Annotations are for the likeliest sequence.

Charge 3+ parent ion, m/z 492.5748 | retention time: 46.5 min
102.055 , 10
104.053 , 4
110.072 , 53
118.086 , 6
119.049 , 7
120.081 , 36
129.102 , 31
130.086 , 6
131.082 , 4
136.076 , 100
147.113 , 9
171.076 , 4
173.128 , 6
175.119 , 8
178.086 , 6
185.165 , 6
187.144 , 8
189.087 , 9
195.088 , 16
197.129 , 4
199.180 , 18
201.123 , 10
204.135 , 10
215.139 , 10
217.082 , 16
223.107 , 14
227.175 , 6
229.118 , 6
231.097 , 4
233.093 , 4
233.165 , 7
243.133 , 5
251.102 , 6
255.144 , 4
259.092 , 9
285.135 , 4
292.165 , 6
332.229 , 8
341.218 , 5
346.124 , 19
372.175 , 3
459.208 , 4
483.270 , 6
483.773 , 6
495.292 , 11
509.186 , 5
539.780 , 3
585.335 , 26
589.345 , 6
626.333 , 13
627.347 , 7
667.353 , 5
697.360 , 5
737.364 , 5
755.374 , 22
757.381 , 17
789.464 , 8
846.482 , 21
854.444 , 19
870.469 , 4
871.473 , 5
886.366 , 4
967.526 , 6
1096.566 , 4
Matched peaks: 147.11 = y1 | 204.14 = y2 | 332.23 = y3 | 495.29 = y4 | 626.33 = y5 | 755.37 = y6 | 854.44 = y7 | 967.53 = y8 | 1096.57 = y9 | 251.10 = b2 | 509.19 = b4 | 129.10 = y1-H2O | 130.09 = y1-NH3 | 737.36 = y6-H2O | 539.78 = y9-H2O++ | 233.09 = b2-H2O | 223.11 = a2 | 346.12 = internal SEE | 372.18 = internal EEI | 459.21 = internal SEEI | 102.06 = immonium E | 104.05 = immonium M | 136.08 = immonium Y
Potential peptides:
1. YSEEIVEMYKGK (prob. 99%)
Modifications: none; Calculated mass: 1474.7014 Da; Error: +0.8 ppm; Bonds covered: 10 of 11; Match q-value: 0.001; Protein match: Myosin-9 (MYH9, P35579); Position in protein: 130-141; Protein's organism: Homo sapiens; Termini: one end was not made by the enzyme

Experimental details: Sampled organism(s): Homo sapiens. Experimental condition: material: healthy skin; clinical group: healthy volunteer. Peptides were generated by digestion with trypsin. Instrument: Q Exactive; fragmentation: HCD.